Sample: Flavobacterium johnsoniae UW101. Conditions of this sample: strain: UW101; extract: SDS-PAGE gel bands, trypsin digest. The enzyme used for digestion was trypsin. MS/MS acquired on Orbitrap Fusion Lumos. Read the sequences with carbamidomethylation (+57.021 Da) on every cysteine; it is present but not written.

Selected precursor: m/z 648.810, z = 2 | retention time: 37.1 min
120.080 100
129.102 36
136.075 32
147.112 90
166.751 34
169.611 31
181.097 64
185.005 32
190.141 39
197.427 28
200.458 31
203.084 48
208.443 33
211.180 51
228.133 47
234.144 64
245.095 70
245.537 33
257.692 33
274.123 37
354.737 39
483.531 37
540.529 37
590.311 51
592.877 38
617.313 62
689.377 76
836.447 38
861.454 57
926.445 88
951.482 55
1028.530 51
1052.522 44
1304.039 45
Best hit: M[+15.9949]PTDFVDQLSK
Certainty: almost certain
Formula: C56H89N13O20S
Backbone bonds with an ion: 7 of 10
From protein: Zinc metalloprotease (Fjoh_1159, A5FKS9)
Taxon: Flavobacterium johnsoniae
Neutral mass: 1295.605 Da
Order not shown by the fragments: M1-P2, D7-L9
Annotated peaks:
* 120.080 = imm F
* 129.102 = y1-H2O
* 147.112 = y1
* 181.097 = b2-CH4SO
* 234.144 = y2
* 245.095 = b2
* 590.311 = y5
* 689.377 = y6
* 836.447 = y7
* 951.482 = y8
* 1052.522 = y9